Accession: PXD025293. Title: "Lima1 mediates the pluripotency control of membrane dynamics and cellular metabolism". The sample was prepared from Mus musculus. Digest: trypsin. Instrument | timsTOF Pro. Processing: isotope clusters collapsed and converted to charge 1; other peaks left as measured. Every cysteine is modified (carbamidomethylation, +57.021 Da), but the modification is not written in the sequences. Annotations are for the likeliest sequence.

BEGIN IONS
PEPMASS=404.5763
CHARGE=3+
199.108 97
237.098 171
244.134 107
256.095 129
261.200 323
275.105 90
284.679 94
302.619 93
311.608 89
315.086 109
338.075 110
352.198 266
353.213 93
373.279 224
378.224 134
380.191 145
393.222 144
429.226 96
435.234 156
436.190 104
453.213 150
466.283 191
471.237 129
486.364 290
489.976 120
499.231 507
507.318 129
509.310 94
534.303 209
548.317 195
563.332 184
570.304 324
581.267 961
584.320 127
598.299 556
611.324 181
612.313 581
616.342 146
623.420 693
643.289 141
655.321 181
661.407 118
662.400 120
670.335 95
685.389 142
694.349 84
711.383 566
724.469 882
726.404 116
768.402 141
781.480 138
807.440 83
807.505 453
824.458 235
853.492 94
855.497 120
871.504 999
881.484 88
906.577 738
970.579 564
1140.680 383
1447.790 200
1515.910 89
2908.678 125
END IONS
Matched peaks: y3 +ILK at 373.279, y4 +L at 486.364, y5 +H at 623.420, y6 +T at 724.469, y7 +M(ox) at 871.504, y8 +V at 970.579, y10 +GL at 1140.680, y7-64 at 807.505, y7-18 at 853.492, y8-64 at 906.577, int. THL at 352.198, int. M(ox)THL at 499.231
Candidate sequences:
* AGLVM(ox)THLILK | very high, 99%
Modifications: oxidation on M5 | Elemental formula: C55H98N14O14S | Monoisotopic mass: 1210.7108 Da | Precursor mass error: -3.0 ppm | Protein match: Condensin complex subunit 1 (Ncapd2, Q8K2Z4) | Observed mass: 1210.707 Da | Termini: one end was not made by the enzyme